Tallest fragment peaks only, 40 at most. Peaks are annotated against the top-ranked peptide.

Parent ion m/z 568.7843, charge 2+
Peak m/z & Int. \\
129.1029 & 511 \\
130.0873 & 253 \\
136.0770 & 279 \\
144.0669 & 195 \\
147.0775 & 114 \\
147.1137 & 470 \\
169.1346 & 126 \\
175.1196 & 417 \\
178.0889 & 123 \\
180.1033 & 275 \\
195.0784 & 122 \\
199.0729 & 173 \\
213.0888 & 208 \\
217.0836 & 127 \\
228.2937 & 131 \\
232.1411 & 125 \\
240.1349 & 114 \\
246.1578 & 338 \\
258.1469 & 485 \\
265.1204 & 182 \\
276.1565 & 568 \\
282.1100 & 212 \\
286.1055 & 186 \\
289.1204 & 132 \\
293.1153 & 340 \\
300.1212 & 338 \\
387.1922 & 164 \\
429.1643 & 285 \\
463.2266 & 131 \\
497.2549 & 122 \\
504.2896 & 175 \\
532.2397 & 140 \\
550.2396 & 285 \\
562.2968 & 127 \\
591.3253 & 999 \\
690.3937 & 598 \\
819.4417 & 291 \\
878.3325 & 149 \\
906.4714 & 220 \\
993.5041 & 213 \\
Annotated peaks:
y1: 147.1137
y4: 504.2896
y5: 591.3253
y6: 690.3937
y7: 819.4417
y8: 906.4714
y9: 993.5041
y9^2: 497.2549
b1: 144.0669
y1-H2O: 129.1029
y1-NH3: 130.0873
b2-H2O: 213.0888
b3-H2O: 300.1212
b4-H2O: 429.1643
internal-SE-H2O: 199.0729
internal-SE: 217.0836
Peptide candidates:
1) (+42.01)-TSSEVSSNRK - confident
Mods: acetylation on the N-terminus
Theoretical neutral mass: 1135.5469 Da
Explained intensity: 50%
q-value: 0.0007
Protein: RNA helicase (692360, Q0PZE7)
Residues: 2-11
Organism: Bombyx mori
Order taken from the database: S7-R9

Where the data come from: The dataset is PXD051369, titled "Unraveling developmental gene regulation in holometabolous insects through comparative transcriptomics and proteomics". Material from Bombyx mori was analysed. The sample: material: whole animal; time: egg, freshly laid (white); stage: egg. Proteolytic enzyme: trypsin. Acquisition details: instrument Orbitrap Exploris 480, fragmentation HCD.